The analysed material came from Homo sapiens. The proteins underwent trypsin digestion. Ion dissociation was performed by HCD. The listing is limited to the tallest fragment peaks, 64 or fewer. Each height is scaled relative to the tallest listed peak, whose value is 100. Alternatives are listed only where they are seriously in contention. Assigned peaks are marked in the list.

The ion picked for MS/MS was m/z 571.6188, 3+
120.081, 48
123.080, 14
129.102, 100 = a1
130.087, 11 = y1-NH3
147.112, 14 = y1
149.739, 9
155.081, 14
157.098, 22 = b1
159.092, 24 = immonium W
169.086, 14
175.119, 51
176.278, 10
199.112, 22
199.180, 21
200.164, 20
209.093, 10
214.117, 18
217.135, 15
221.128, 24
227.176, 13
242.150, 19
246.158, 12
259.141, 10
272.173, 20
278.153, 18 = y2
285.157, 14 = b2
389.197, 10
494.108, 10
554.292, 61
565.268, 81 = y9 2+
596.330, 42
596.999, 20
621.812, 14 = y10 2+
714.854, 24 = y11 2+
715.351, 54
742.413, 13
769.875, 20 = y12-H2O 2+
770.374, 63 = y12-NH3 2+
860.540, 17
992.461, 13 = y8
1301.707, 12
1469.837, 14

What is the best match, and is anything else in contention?
[+43.0058]-LQWLHQQELSEMK
Est. probability: 99%

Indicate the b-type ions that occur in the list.
b1 and b2.

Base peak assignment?
m/z 129.102, ion a1, the first residue (L), charge 1+, minus CO.

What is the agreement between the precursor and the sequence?
The calculated m/z comes out at 571.6190, for an error of -0.4 ppm.